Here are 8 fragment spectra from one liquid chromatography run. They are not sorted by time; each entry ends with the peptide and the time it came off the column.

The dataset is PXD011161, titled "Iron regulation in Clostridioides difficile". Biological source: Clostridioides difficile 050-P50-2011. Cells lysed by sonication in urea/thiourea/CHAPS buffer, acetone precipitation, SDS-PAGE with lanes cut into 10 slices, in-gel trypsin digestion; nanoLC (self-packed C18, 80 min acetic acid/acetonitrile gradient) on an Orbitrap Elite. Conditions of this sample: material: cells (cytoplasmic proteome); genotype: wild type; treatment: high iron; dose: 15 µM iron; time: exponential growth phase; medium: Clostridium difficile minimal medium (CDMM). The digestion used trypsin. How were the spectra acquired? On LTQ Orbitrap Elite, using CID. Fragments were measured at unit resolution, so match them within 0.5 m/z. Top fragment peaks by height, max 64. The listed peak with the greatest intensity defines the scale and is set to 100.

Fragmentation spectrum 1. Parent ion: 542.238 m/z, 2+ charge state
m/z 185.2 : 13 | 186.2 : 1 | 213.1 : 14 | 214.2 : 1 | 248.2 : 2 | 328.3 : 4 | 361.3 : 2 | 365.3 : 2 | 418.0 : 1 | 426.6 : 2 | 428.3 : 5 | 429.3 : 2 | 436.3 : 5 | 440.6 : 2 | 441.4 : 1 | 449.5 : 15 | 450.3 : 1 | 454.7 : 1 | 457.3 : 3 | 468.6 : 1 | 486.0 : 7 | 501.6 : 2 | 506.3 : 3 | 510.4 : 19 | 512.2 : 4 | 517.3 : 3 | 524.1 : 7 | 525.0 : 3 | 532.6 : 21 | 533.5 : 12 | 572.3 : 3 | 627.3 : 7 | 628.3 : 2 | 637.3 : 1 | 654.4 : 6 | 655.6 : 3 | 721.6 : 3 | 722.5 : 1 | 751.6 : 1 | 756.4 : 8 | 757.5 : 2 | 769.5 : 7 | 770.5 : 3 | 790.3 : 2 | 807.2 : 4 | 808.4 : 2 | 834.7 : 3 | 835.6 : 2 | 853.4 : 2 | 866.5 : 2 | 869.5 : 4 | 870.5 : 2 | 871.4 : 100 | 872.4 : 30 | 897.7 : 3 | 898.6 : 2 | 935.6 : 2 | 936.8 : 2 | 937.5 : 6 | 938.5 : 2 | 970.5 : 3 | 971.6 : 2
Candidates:
- LVDEDM(+15.99)AM(+15.99)K (almost certain, 99%)
Identified fragments:
365.3: y3
512.2: y4
627.3: y5
756.4: y6
871.4: y7
436.3: y7^2
970.5: y8
486.0: y8^2
213.1: b2
328.3: b3
457.3: b4
572.3: b5
937.5: b8
185.2: a2
628.3: y5 13C
757.5: y6 13C
872.4: y7 13C
938.5: b8 13C
971.6: y8 13C
RT: 20.0 min

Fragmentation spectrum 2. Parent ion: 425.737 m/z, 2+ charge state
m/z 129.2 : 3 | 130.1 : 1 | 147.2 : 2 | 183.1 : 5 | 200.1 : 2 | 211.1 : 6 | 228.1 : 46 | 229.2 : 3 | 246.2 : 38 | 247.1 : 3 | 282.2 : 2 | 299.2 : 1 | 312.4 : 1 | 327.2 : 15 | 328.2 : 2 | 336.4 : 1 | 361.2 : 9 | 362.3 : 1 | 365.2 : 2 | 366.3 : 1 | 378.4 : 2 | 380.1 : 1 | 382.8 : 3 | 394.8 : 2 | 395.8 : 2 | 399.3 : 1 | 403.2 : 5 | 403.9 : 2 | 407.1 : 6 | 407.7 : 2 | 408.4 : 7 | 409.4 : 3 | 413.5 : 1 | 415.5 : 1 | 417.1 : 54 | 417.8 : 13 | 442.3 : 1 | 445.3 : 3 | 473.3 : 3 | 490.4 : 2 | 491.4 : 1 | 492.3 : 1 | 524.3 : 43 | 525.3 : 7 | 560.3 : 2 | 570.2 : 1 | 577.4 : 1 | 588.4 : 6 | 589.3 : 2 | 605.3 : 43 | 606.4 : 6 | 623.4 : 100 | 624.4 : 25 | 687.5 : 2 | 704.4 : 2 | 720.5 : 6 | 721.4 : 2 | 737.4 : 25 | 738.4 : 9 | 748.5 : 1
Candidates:
- INVYDVK (almost certain, 99%)
Identified fragments:
147.2: y1
246.2: y2
361.2: y3
524.3: y4
623.4: y5
737.4: y6
228.1: b2
327.2: b3
605.3: b5
129.2: y1-H2O
211.1: b2-NH3
473.3: b4-NH3
588.4: b5-NH3
200.1: a2
417.1: parent-H2O^2
362.3: y3 13C
525.3: y4 13C
589.3: b5-NH3 13C
624.4: y5 13C
738.4: y6 13C
RT: 36.9 min

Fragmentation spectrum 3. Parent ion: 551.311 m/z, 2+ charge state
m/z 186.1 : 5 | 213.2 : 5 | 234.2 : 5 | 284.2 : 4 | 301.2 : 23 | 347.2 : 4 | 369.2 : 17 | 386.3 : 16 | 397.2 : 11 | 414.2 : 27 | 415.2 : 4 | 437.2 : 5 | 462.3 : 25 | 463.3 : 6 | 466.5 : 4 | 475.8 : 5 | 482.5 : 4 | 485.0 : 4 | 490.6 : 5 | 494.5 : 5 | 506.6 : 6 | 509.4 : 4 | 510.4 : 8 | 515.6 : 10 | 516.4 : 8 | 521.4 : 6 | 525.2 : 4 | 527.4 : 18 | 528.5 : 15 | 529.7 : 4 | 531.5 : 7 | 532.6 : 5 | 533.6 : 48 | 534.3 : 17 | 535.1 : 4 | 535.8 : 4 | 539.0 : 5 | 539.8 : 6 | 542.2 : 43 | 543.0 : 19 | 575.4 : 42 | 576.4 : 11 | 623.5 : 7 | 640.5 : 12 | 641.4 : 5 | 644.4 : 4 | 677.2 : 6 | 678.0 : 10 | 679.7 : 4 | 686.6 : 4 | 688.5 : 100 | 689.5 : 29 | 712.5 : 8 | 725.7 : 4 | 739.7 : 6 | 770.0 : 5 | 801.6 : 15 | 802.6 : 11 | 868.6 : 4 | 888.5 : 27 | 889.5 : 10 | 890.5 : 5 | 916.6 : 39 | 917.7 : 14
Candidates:
- ANDIIIDLSK (almost certain, 99%)
Identified fragments:
234.2: y2
347.2: y3
462.3: y4
575.4: y5
688.5: y6
801.6: y7
916.6: y8
186.1: b2
301.2: b3
414.2: b4
527.4: b5
640.5: b6
868.6: b8
284.2: b3-NH3
397.2: b4-NH3
510.4: b5-NH3
623.5: b6-NH3
386.3: a4
542.2: parent-H2O^2
415.2: b4 13C
463.3: y4 13C
576.4: y5 13C
641.4: b6 13C
689.5: y6 13C
917.7: y8 13C
RT: 56.9 min

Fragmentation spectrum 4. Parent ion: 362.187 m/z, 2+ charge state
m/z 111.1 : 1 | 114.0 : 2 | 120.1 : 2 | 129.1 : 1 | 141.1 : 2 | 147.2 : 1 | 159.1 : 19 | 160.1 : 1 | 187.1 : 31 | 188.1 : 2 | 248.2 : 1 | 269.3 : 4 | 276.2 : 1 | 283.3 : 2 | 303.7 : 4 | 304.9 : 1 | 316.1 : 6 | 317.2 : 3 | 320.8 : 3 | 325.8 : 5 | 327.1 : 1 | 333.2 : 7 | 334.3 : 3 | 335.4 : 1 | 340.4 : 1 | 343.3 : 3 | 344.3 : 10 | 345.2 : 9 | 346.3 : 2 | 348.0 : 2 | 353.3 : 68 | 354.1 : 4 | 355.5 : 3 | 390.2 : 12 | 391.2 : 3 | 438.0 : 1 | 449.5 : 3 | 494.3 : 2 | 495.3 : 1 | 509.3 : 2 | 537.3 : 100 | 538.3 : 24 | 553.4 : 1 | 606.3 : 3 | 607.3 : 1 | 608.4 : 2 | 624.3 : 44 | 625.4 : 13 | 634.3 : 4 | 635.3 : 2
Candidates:
- VSFGGEK (almost certain, 99%)
Identified fragments:
333.2: y3
390.2: y4
537.3: y5
269.3: y5^2
624.3: y6
187.1: b2
391.2: b4
606.3: y6-H2O
159.1: a2
353.3: parent-H2O^2
538.3: y5 13C
625.4: y6 13C
RT: 22.9 min

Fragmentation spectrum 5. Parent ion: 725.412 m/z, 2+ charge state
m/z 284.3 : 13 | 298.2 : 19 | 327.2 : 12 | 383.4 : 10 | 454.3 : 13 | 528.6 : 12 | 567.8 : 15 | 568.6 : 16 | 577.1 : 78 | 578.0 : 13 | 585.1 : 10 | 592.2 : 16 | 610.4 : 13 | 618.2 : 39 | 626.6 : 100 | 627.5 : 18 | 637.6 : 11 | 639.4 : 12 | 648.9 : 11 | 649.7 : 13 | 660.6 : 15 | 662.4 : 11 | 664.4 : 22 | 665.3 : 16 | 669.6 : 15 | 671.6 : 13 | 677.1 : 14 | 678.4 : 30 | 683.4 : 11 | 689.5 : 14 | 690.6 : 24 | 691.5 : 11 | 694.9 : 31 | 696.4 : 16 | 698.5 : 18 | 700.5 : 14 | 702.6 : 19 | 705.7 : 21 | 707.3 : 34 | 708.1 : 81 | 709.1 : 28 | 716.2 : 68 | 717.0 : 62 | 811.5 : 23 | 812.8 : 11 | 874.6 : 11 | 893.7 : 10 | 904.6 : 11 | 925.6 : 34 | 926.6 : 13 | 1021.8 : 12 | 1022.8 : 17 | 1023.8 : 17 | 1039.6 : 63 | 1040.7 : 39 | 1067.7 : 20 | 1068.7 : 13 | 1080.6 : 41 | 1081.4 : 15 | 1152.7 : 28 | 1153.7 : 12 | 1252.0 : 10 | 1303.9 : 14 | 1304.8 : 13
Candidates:
- VVVLNNSNNIVHK (almost certain, 99%)
Identified fragments:
284.3: y2
610.4: y5
811.5: y7
925.6: y8
1039.6: y9
1152.7: y10
577.1: y10^2
626.6: y11^2
298.2: b3
639.4: b6
1067.7: b10
383.4: y3 or a4
716.2: parent-H2O^2
926.6: y8 13C
1040.7: y9 13C
1068.7: b10 13C
1153.7: y10 13C
RT: 36.2 min

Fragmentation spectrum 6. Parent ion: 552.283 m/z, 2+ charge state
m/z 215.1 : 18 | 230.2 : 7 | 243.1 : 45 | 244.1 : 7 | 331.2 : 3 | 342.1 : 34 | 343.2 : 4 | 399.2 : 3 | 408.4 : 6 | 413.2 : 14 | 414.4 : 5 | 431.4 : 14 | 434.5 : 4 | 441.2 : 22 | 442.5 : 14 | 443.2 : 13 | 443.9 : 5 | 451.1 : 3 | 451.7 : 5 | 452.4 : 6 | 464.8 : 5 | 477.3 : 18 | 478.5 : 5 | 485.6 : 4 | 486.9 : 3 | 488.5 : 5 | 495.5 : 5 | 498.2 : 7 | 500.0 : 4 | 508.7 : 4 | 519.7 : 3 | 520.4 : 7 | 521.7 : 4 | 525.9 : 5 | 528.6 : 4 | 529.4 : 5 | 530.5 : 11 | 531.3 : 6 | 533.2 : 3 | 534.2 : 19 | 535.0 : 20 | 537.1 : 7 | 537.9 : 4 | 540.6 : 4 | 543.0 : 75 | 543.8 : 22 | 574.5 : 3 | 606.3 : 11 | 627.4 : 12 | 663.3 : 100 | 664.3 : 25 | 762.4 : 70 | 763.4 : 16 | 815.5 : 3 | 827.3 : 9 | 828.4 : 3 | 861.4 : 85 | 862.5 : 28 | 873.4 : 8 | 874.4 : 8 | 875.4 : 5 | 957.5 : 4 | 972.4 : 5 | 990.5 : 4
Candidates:
- LEVVGESQDK (almost certain, 99%)
Identified fragments:
477.3: y4
606.3: y5
663.3: y6
762.4: y7
861.4: y8
431.4: y8^2
990.5: y9
243.1: b2
342.1: b3
441.2: b4
498.2: b5
627.4: b6
957.5: b9
972.4: y9-H2O
215.1: a2
413.2: a4
543.0: parent-H2O^2
478.5: y4 13C
664.3: y6 13C
763.4: y7 13C
862.5: y8 13C
RT: 29.8 min

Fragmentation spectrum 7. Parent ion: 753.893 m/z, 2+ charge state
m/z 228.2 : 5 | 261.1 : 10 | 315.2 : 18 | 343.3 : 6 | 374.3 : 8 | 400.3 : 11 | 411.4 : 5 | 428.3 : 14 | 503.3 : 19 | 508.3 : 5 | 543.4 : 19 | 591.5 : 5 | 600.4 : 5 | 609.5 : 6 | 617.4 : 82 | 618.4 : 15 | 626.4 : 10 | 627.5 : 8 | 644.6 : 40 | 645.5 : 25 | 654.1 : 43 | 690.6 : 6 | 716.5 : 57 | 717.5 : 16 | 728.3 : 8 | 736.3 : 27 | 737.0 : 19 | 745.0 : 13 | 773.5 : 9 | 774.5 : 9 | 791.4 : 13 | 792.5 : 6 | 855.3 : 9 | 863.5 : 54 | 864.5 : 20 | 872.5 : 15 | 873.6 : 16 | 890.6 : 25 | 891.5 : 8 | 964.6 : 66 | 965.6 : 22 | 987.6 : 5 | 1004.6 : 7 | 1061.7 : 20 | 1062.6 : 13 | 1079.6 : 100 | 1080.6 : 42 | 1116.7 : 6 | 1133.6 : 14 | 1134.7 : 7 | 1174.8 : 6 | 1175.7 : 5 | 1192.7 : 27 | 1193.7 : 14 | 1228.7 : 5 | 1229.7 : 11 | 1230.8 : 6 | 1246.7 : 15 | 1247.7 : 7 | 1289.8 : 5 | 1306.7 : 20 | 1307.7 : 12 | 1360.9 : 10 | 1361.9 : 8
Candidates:
- SLNLDTFVNELNK (almost certain, 99%)
Identified fragments:
261.1: y2
374.3: y3
503.3: y4
617.4: y5
716.5: y6
863.5: y7
964.6: y8
1079.6: y9
1192.7: y10
1306.7: y11
654.1: y11^2
315.2: b3
428.3: b4
543.4: b5
791.4: b7
890.6: b8
1004.6: b9
1133.6: b10
1246.7: b11
1360.9: b12
600.4: y5-NH3
1174.8: y10-H2O
1289.8: y11-NH3
411.4: b4-NH3
626.4: b6-H2O
773.5: b7-H2O
774.5: b7-NH3
872.5: b8-H2O
873.6: b8-NH3
987.6: b9-NH3
1116.7: b10-NH3
1228.7: b11-H2O
1229.7: b11-NH3
400.3: a4
745.0: parent-H2O^2
618.4: y5 13C
717.5: y6 13C
792.5: b7 13C
864.5: y7 13C
891.5: b8 13C
965.6: y8 13C
1080.6: y9 13C
1134.7: b10 13C
1193.7: y10 13C
1230.8: b11-NH3 13C
1247.7: b11 13C
1307.7: y11 13C
1361.9: b12 13C
RT: 75.6 min

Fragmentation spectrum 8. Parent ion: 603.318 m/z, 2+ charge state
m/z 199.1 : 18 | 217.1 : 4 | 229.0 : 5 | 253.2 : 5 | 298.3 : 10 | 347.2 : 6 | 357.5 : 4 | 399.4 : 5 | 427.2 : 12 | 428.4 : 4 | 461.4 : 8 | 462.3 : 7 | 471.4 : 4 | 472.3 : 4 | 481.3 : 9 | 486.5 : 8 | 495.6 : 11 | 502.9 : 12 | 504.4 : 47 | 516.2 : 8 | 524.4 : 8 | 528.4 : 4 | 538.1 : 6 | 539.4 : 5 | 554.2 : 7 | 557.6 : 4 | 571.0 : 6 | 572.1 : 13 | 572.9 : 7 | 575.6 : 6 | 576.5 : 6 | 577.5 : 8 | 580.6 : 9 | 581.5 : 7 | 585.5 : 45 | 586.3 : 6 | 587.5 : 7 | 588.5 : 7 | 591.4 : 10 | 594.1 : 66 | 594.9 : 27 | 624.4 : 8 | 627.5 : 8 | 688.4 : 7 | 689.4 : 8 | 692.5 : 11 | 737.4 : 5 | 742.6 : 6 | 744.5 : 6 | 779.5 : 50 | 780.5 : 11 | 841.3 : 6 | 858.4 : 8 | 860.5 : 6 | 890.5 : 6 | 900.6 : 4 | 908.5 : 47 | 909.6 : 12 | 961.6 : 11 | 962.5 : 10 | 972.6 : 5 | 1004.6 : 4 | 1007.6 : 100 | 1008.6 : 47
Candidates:
- VVVESTEDLSK (almost certain, 99%)
Identified fragments:
347.2: y3
591.4: y5
692.5: y6
779.5: y7
908.5: y8
1007.6: y9
504.4: y9^2
199.1: b2
298.3: b3
427.2: b4
744.5: b7
972.6: b9
217.1: y2-NH3
890.5: y8-H2O
399.4: a4
594.1: parent-H2O^2
428.4: b4 13C
780.5: y7 13C
909.6: y8 13C
1008.6: y9 13C
RT: 33.9 min